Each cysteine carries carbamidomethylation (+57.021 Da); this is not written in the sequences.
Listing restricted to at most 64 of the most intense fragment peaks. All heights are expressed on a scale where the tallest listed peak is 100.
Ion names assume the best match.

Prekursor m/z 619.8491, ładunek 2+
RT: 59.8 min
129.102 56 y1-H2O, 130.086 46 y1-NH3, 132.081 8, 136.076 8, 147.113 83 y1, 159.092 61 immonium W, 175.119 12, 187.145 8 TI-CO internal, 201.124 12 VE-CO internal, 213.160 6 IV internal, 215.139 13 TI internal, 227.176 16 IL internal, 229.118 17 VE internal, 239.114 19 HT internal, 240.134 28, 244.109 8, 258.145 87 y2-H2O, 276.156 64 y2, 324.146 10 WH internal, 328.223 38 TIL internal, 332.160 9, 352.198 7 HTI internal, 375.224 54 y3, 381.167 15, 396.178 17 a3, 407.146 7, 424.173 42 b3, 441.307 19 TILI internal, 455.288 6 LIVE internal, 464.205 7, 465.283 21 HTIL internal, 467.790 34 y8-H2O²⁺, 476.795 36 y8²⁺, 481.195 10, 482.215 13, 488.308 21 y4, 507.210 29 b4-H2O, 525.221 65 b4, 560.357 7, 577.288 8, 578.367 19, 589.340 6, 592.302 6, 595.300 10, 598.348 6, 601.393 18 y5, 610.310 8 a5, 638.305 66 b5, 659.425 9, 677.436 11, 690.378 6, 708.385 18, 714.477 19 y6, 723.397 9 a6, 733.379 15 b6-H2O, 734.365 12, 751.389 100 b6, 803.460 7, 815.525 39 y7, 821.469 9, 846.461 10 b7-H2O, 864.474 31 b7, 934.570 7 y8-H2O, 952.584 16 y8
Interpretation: (+43.01)-GWHTILIVEK (prob. 99%)
Molecular formula: C58H91N15O15 | Theoretical neutral mass: 1237.6819 Da | Backbone bonds with an ion: 8 of 9 | Order not fixed by the main ion series: G1-W2

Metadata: Species sampled: Homo sapiens. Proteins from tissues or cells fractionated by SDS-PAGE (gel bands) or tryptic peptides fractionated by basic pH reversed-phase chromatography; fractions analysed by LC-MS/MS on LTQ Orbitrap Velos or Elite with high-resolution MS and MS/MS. Experimental condition: clinical group: histologically normal; time: adult; material: CD4+ T cells; extract: basic reversed-phase peptide fractionation; method: basic reversed-phase fractionation, LTQ Orbitrap Elite; fraction: 14. The digest was prepared with trypsin. For these spectra the fragmentation method was HCD.